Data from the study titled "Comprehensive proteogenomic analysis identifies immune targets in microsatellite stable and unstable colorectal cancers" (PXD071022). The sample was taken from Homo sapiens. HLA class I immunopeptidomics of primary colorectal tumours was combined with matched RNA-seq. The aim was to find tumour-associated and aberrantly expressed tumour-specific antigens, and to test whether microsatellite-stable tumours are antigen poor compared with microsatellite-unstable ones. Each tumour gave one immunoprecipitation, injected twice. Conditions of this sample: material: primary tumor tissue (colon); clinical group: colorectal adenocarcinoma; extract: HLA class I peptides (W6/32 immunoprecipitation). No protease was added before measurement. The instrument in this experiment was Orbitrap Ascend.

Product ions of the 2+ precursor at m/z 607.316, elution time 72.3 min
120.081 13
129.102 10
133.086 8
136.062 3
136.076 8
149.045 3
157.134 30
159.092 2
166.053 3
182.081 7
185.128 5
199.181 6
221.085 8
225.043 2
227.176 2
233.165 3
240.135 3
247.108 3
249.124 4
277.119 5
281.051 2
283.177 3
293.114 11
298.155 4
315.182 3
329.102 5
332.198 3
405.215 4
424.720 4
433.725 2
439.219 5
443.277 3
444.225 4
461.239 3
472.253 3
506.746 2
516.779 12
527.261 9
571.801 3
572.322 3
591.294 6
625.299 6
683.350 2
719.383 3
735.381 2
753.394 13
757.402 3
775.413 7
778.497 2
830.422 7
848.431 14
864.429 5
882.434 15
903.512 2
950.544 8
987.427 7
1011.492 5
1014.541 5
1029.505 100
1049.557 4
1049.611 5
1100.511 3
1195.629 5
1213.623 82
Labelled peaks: 120.081 is imm(F); 136.076 is imm(Y); 157.134 is a(2); 159.092 is imm(W); 182.081 is y(1); 185.128 is b(2); 249.124 is internal FE-28; 277.119 is internal FE; 293.114 is y(2)-18; 315.182 is internal KW; 332.198 is b(3); 405.215 is internal FEK; 439.219 is y(3); 443.277 is internal KWK; 444.225 is internal EKW; 461.239 is b(4); 506.746 is y(7)-17^2+; 516.779 is b(8)^2+; 571.801 is y(8)^2+; 572.322 is internal EKWK; 591.294 is internal FEKW; 625.299 is y(4); 735.381 is y(5)-18; 753.394 is y(5); 757.402 is b(6)-18; 775.413 is b(6); 864.429 is y(6)-18; 882.434 is y(6); 903.512 is b(7); 1011.492 is y(7)-18; 1014.541 is b(8)-18; 1029.505 is y(7); 1213.623 is precursor
Suggested sequence: AIFEKWKEY
Assignment confidence: firm
Mods: none; Calculated mass: 1212.6179 Da; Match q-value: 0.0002; Species: Homo sapiens; Residues whose order the peaks leave open: none